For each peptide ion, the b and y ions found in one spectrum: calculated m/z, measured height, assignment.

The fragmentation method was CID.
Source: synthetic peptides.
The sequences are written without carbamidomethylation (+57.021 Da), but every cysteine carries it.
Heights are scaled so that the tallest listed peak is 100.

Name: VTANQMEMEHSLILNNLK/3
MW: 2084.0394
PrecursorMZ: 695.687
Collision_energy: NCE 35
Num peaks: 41
201.1234 7 b2
260.1969 5 y2
272.1605 5 b3
301.1870 2 y5 2+
374.2398 4 y3
386.2034 8 b4
414.2711 2 y7 2+
488.2827 12 y4
514.2620 12 b5
526.3166 12 y9 2+
586.2472 11 b10 2+
590.8379 12 y10 2+
601.3668 30 y5
629.7632 32 b11 2+
645.3025 12 b6
656.3581 40 y11 2+
686.3052 8 b12 2+
714.4509 34 y6
720.8794 36 y12 2+
742.8472 11 b13 2+
774.3451 7 b7
786.3997 86 y13 2+
799.3893 7 b14 2+
827.5349 9 y7
850.4290 37 y14 2+
856.4108 5 b15 2+
905.3856 11 b8
907.4504 100 y15 2+
913.4322 13 b16 2+
914.5670 15 y8
969.9742 6 b17 2+
993.4928 62 y17 2+
1034.4281 3 b9
1051.6259 6 y9
1171.4871 2 b10
1180.6685 5 y10
1258.5190 1 b11
1311.7090 1 y11
1371.6031 1 b12
1440.7516 1 y12
1484.6873 1 b13

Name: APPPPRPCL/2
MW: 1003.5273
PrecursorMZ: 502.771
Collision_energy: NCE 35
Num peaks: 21
169.0972 9 b2
266.1499 3 b3
273.1469 1 y4 2+
292.1326 1 y2
321.6732 1 y5 2+
357.2083 2 b7 2+
363.2027 2 b4
370.1996 4 y6 2+
389.1853 4 y3
418.7260 100 y7 2+
437.2236 58 b8 2+
460.2554 1 b5
467.2524 25 y8 2+
545.2864 1 y4
616.3566 2 b6
642.3392 2 y5
713.4093 1 b7
739.3920 12 y6
836.4447 51 y7
873.4399 3 b8
933.4975 1 y8

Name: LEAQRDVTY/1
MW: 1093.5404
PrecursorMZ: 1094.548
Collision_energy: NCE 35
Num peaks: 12
314.1711 1 b3
382.1973 1 y3
442.2296 2 b4
497.2242 1 y4
598.3307 11 b5
653.3253 6 y5
713.3577 31 b6
781.3839 2 y6
812.4261 7 b7
852.4210 100 y7
913.4738 11 b8
981.4636 1 y8

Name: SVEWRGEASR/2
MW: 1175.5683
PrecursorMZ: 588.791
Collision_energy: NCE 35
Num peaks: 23
175.1190 4 y1
187.1077 3 b2
260.1297 1 y5 2+
262.1510 2 y2
316.1503 5 b3
329.6690 2 b5 2+
333.1881 21 y3
338.1803 1 y6 2+
422.7010 3 b7 2+
431.2199 100 y7 2+
462.2307 2 y4
495.7412 3 y8 2+
502.2296 3 b4
519.2521 22 y5
545.2755 3 y9 2+
658.3307 14 b5
675.3533 1 y6
715.3522 3 b6
844.3948 35 b7
861.4326 1 y7
915.4319 5 b8
990.4752 1 y8
1002.4639 12 b9

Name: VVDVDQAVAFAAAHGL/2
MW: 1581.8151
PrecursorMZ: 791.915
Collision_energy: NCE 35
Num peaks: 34
314.1711 11 b3
326.1823 12 y3
379.2032 2 y8 2+
397.2194 14 y4
413.2395 7 b4
464.2560 2 y10 2+
468.2565 41 y5
528.2664 9 b5
528.2853 9 y11 2+
539.2936 44 y6
635.3329 3 y13 2+
656.3250 20 b6
686.3621 61 y7
692.8464 7 y14 2+
697.8568 33 b14 2+
726.3675 52 b15 2+
727.3621 43 b7
742.3806 9 y15 2+
757.3992 100 y8
826.4305 38 b8
856.4676 51 y9
897.4677 33 b9
927.5047 36 y10
1044.5360 26 b10
1055.5632 18 y11
1115.5731 38 b11
1170.5902 43 y12
1186.6102 15 b12
1257.6473 9 b13
1269.6586 8 y13
1384.6855 23 y14
1394.7063 1 b14
1451.7278 1 b15
1483.7540 1 y15

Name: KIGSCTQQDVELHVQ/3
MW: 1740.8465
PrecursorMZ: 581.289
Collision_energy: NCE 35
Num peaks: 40
192.1055 1 y3 2+
242.1863 2 b2
246.1448 2 y2
299.2078 1 b3
313.1689 1 y5 2+
324.1627 1 b6 2+
362.7030 3 y6 2+
383.2037 5 y3
386.2398 2 b4
388.1920 5 b7 2+
420.2165 1 y7 2+
452.2213 10 b8 2+
484.2458 5 y8 2+
496.2878 11 y4
509.7347 20 b9 2+
546.2704 8 b5
548.2751 6 y9 2+
559.2690 7 b10 2+
623.7902 5 b11 2+
625.3304 22 y5
647.3181 6 b6
678.8143 3 y11 2+
680.3323 3 b12 2+
722.3303 2 y12 2+
724.3988 11 y6
748.8618 11 b13 2+
750.8410 7 y13 2+
775.3767 12 b7
798.3959 100 b14 2+
807.3831 25 y14 2+
839.4258 13 y7
903.4353 2 b8
967.4843 6 y8
1018.4622 1 b9
1095.5430 1 y9
1117.5306 1 b10
1196.5906 1 y10
1246.5732 1 b11
1356.6212 1 y11
1359.6573 1 b12

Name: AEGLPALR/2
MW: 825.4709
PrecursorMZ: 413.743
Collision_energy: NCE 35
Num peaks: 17
175.1190 1 y1
201.0870 21 b2
228.6501 1 y4 2+
258.1085 8 b3
285.1921 1 y5 2+
288.2030 1 y2
313.7029 1 y6 2+
359.2401 1 y3
371.1925 49 b4
378.2242 2 y7 2+
456.2929 100 y4
468.2453 1 b5
539.2824 1 b6
569.3770 2 y5
626.3984 48 y6
652.3665 1 b7
755.4410 1 y7